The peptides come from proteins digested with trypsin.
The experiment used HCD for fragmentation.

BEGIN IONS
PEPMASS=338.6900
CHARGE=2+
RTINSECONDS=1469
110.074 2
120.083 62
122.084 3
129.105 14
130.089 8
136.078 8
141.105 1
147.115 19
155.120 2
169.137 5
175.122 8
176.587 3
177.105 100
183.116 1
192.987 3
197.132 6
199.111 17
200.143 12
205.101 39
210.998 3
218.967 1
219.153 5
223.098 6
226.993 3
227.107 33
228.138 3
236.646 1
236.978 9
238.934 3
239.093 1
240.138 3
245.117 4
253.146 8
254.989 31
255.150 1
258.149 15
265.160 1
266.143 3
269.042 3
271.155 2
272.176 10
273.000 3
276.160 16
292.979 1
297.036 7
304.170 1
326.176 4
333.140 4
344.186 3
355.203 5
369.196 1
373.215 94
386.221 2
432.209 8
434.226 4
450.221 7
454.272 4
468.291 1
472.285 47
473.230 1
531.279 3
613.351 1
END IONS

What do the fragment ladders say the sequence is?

Precursor m/z 338.6900 at 2+ works out to 675.365 Da neutral mass.

Reading from the C-terminal end, the y series starts at water plus a proton (19.018):
y1 147.115: +128.097 = K
y2 276.160: +129.045 = E
y3 373.215: +97.055 = P
y4 472.285: +99.070 = V
Delta (MH+ - last y): 204.09 = a gap that fits F + G (order open)

b ladder from the N-terminus, baseline proton = 1.007:
b2 205.101: +204.094 = a gap that fits F + G (order open)
b3 304.170: +99.069 = V
From the final b ion to the full peptide (MH+, water subtracted): 354.19 = a gap, not read here

Putting the steps together: (204.094 Da)VPEK. This is not a full sequence.

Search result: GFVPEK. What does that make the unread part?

GF weighs 204.090, for the gap of 204.094.
Its calculated mass is 675.359 Da, and the precursor gives 675.365.

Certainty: 0.85
Fragment matches:
imm. F 120.083
y1-H2O 129.105
y1-NH3 130.089
y1 147.115
internal VP-CO 169.137
a2 177.105
internal VP 197.132
internal PE-CO 199.111
b2 205.101
internal PE 227.107
y4 2+ 236.646
y2-H2O 258.149
y2 276.160
b3 304.170
internal VPE 326.176
y3-H2O 355.203
y3 373.215
y4-H2O 454.272
y4 472.285